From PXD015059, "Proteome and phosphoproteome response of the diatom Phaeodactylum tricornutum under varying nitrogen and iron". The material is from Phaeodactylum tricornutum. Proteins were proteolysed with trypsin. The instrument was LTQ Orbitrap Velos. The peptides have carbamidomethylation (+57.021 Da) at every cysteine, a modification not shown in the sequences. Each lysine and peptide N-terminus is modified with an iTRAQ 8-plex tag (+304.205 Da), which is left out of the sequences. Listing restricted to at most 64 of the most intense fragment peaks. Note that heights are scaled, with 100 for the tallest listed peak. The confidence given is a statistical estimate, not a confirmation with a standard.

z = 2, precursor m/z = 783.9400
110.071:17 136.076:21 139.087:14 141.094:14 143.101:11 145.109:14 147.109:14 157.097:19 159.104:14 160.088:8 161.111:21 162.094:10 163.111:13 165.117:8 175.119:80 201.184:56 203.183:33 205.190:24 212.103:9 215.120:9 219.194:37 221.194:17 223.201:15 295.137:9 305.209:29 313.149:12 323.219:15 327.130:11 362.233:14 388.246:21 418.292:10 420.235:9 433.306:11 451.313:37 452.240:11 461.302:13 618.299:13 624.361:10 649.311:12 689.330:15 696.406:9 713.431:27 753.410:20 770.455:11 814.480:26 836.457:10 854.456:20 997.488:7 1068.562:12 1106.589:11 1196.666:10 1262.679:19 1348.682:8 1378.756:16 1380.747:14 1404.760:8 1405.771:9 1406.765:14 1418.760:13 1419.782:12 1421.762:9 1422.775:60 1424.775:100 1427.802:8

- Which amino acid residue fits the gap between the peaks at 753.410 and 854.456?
  The interval measures 101.046 and matches threonine (T), residue mass 101.048.

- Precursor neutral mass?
  Neutral mass: 1565.865 Da; formula: (m/z − 1.00728) × 2.

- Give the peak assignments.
  175.119: y1 +R | 713.431: y7 | 814.480: y8 +T | 1106.589: y10 +YE | 362.233: b1 +G | 461.302: b2 +V | 624.361: b3 +Y | 753.410: b4 +E | 854.456: b5 +T | 696.406: y7-NH3 | 433.306: a2 | 212.103: PGG internal | 313.149: TPGG internal | 136.076: Y immonium

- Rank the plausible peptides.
  1. GVYETPGGTLLR [99%]

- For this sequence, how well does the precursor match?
  Since the calculated m/z is 783.9433, the error works out to -4.2 ppm.